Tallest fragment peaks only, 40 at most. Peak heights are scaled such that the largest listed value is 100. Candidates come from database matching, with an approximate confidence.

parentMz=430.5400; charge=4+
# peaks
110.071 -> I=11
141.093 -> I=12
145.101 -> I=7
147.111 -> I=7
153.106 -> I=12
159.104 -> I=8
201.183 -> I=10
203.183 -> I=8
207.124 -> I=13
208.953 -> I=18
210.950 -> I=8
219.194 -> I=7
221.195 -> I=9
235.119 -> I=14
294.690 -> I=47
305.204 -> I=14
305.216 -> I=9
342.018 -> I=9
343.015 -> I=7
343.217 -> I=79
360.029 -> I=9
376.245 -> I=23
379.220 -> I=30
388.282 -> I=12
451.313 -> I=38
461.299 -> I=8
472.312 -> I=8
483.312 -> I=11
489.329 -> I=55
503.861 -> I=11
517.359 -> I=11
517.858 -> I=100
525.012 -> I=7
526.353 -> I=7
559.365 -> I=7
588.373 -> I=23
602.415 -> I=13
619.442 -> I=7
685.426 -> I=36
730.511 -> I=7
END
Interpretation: [iTRAQ8plex]-ALLK[iTRAQ8plex]PHK[iTRAQ8plex]
Confidence: 0.99
Formula: C59[13C]21H139N20[15N]3O17
Intensity explained: 64%
Cleavages seen: 6 of 6
Labelled peaks: [(110.071, "H immonium"), (207.124, "internal PH-CO"), (235.119, "internal PH"), (294.690, "y(2)++"), (305.216, "intact tag"), (343.217, "y(3)++"), (376.245, "b(1)"), (451.313, "y(1)"), (489.329, "b(2)"), (517.858, "b(4)++"), (559.365, "y(4)++"), (588.373, "y(2)"), (602.415, "b(3)"), (685.426, "y(3)")]

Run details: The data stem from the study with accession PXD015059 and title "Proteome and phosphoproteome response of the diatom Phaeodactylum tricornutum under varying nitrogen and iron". This one is from Phaeodactylum tricornutum. These spectra were measured on LTQ Orbitrap Velos.